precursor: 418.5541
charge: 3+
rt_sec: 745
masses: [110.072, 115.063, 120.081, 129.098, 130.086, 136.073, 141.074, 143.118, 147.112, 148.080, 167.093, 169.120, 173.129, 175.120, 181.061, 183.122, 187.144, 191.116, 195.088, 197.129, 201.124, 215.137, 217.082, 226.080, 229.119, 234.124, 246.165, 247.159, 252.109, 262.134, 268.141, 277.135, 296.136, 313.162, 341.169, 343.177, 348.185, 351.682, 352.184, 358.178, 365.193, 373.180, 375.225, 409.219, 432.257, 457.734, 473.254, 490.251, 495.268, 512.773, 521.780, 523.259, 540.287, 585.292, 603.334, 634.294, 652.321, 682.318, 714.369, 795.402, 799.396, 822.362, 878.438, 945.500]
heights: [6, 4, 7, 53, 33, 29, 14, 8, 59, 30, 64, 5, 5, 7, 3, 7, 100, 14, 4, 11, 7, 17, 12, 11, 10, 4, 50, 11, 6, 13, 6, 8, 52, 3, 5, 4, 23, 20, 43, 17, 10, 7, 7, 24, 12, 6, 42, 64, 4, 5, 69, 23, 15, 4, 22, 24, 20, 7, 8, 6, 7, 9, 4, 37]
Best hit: H[Carbamidomethyl]TLNQIDEVK - moderate, 75%; or [Carbamidomethyl]-HTLNQIDEVK - very weak, 15%
The site of the modification is ambiguous.
Protein: Alpha-2-HS-glycoprotein (AHSG, P02765); Observed mass: 1252.640 Da
Interpreted peaks for the leading candidate: imm(H) = 110.072; y1-NH3+ = 130.086; y1+ = 147.112; a1+ = 167.093; b4++ = 262.134; a2+ = 268.141; b2+ = 296.136; y3+ = 375.225; b3+ = 409.219; y4+ = 490.251; a4+ = 495.268; y9-NH3++ = 521.780; b4+ = 523.259; y5+ = 603.334; b5-NH3+ = 634.294; y6-NH3+ = 714.369

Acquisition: The sample was taken from Homo sapiens. Conditions of this sample: material: amniotic fluid. Peptides were produced with trypsin as the protease. MS/MS acquired on Orbitrap Exploris 480.